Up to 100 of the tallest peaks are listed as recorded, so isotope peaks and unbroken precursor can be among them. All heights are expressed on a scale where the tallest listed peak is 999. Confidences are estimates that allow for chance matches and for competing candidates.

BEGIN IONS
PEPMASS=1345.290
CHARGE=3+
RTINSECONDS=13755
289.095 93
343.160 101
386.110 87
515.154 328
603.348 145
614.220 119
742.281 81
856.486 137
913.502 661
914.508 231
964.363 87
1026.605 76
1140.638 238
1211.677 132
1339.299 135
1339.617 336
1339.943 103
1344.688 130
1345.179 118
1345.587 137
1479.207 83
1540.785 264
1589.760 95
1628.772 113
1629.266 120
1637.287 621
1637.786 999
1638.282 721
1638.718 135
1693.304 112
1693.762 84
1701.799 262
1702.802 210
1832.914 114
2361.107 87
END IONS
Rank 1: QC[+57.0215]NEVEPGYYFATLDHYLYEAEEANLGPGVSIVER selected as M+1 0.85; alternatively another sequence or form 0.15
Cleavages seen: 12 of 34
Precursor neutral mass: 4032.848 Da (M+1 peak)
Order not shown by the fragments: Q1-C2, N3-V5, P7-L14, D15-L18, Y19-E20, A21-E23, P28-V30, S31-R35
Fragment matches: 289.095 = b2+, 343.160 = internal NEV, 386.110 = b3-NH3+, 515.154 = b4-NH3+, 603.348 = y5+, 614.220 = b5-NH3+, 742.281 = b6-H2O+, 856.486 = y8+, 913.502 = y9+, 914.508 = y9+ isotope, 1026.605 = y10+, 1140.638 = y11+, 1211.677 = y12+, 1339.299 = p-NH3+++, 1540.785 = y15+, 1628.772 = y29-NH3++, 1629.266 = y29-NH3++ isotope, 1637.287 = y29++, 1637.786 = y29++ isotope, 1638.282 = y29++ 2nd isotope, 1693.304 = y30-NH3++, 1701.799 = y30++, 1832.914 = y17+, 2361.107 = y21+

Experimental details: The sample derives from Homo sapiens. Sample details: material: cultured cells; medium: RPMI 1640 with 10% fetal calf serum. The protease here was trypsin. Frag. method: HCD.